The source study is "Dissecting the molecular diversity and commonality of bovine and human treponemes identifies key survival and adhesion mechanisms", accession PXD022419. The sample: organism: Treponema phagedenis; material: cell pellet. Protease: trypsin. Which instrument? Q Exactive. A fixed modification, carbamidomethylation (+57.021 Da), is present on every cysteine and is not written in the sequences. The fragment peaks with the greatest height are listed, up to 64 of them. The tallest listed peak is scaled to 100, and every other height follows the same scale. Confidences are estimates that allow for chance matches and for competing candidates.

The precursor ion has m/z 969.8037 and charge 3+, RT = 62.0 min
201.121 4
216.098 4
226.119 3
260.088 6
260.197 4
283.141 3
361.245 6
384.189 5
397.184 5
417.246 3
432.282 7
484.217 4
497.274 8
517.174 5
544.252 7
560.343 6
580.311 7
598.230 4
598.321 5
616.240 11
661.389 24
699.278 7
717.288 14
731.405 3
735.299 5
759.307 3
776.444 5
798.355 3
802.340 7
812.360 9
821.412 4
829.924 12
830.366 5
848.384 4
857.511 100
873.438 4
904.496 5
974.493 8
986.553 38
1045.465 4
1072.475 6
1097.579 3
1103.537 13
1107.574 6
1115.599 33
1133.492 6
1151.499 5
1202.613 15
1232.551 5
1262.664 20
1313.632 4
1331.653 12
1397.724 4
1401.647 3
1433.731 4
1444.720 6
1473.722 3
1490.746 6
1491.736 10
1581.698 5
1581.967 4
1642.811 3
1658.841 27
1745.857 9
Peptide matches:
- DGSMGSVTIGGTVSPAGGNFEEPVTQATLK (0.99)
Theoretical neutral mass: 2906.3968 Da | Bond coverage: 16 of 29 | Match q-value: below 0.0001 | Protein match: V-type ATP synthase alpha chain (atpA, A0A0B7GVM1) | Residues: 383-412 | Residues the ladder does not order: D1-S3, M4-T8, G10-V13, P15-A16, G18-N19, P23-V24, L29-K30
Fragment matches: 857.511 -> y8, 986.553 -> y9, 1115.599 -> y10, 1658.841 -> y16, 661.389 -> y6, 1262.664 -> y11, 717.288 -> b8-H2O, 829.924 -> y16++, 616.240 -> b7-H2O, 497.274 -> int. PVTQA, 432.282 -> y4, 544.252 -> int. PAGGNF, 361.245 -> y3, 560.343 -> y5, 260.088 -> b3, 1490.746 -> y14, 598.321 -> int. PVTQAT, 517.174 -> b6-H2O, 735.299 -> b8, 830.366 -> b9-H2O, 397.184 -> int. PAGGN, 260.197 -> y2, 216.098 -> int. GGT, 1045.465 -> b12-H2O, 1433.731 -> y13, 873.438 -> y17++, 821.412 -> y16-NH3++, 848.384 -> b9, 226.119 -> int. PAG, 1097.579 -> y10-H2O, 283.141 -> int. PAGG, 1473.722 -> y14-NH3